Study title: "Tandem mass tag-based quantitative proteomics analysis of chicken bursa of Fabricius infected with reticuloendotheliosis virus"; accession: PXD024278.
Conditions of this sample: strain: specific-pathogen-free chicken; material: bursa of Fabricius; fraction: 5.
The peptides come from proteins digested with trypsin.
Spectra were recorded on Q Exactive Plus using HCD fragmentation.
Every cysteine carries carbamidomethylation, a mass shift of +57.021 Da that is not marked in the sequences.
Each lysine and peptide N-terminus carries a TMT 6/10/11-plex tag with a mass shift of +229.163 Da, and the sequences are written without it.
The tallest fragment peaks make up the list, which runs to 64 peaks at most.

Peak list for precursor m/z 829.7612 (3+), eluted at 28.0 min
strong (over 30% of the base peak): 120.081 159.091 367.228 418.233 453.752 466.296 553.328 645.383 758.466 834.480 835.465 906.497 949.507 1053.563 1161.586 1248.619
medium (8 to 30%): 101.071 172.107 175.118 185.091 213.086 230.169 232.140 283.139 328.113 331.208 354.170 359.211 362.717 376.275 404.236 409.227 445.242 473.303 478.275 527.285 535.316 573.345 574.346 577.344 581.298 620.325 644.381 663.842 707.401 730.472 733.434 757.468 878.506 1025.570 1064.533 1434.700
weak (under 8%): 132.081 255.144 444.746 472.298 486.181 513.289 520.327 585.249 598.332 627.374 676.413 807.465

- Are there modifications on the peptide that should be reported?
  None.

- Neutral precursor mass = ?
  The expression (m/z − 1.00728) × 3 evaluates to 2486.262 Da.

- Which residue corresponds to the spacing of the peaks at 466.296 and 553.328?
  They sit 87.032 apart, and that matches serine (S) (residue mass 87.032).

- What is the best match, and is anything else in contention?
  HVSPGQAFWSPDDTGVVFVGR
Estimated confidence: 0.99

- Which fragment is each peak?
  imm(Q): 101.071
imm(F): 120.081
imm(W): 159.091
y1: 175.118
internal SP: 185.091
internal PD: 213.086
tag ion: 230.169
y2: 232.140
internal PGQ: 283.139
internal PDD: 328.113
y3: 331.208
b1: 367.228
b6-H2O++: 409.227
b6++: 418.233
b7-H2O++: 444.746
b7-NH3++: 445.242
b7++: 453.752
b2: 466.296
y4: 478.275
internal PDDTG: 486.181
b8++: 527.285
b3-H2O: 535.316
b3: 553.328
y5: 577.344
y11++: 581.298
internal PDDTGV: 585.249
b9++: 620.325
b10++: 663.842
y6: 676.413
b5: 707.401
y7: 733.434
a6: 807.465
y8: 834.480
b6: 835.465
a7: 878.506
b7: 906.497
y9: 949.507
a8: 1025.570
b8: 1053.563
y10: 1064.533
y11: 1161.586
y12: 1248.619
y13: 1434.700

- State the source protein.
  Acylamino-acid-releasing enzyme (APEH, A0A8V1A3L3), residues 245 to 265; the same sequence is also encoded elsewhere (other genes: 1).

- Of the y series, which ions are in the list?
  y1, y2, y3, y4, y5, y6, y7, y8, y9, y10, y11, y12 and y13.